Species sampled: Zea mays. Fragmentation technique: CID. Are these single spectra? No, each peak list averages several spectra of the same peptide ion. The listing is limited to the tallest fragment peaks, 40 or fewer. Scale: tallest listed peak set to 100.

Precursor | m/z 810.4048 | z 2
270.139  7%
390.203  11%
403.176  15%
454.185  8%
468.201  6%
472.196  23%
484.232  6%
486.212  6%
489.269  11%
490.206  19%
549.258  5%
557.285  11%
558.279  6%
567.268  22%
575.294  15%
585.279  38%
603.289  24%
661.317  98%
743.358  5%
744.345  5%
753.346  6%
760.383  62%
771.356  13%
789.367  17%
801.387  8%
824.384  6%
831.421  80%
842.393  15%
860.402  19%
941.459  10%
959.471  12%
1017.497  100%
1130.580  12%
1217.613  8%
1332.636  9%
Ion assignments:
y3 +TNR: 390.203
y4 +V: 489.269
y6 +GD: 661.317
y7 +V: 760.383
y8 +A: 831.421
y9 +W: 1017.497
y10 +I: 1130.580
y11 +S: 1217.613
y12 +D: 1332.636
b4: 403.176
b5 +S: 490.206
b6 +I: 603.289
b7 +W: 789.367
b8 +A: 860.402
b9 +V: 959.471
y7-NH3: 743.358
y10-NH3++: 557.285
b3-H2O: 270.139
b5-H2O: 472.196
b6-H2O: 585.279
b7-H2O: 771.356
b8-H2O: 842.393
b9-H2O: 941.459
a6: 575.294
prec-H2O++: 801.387
Rank 1: TSVDSIWAVGDVTNR 0.99
Formula: C69H110N20O25; Monoisotopic mass: 1618.7951 Da; Share of listed intensity explained: 89%; Bond coverage: 9 of 14; Stretches of unproven order: T1-V3, G10-D11, T13-R15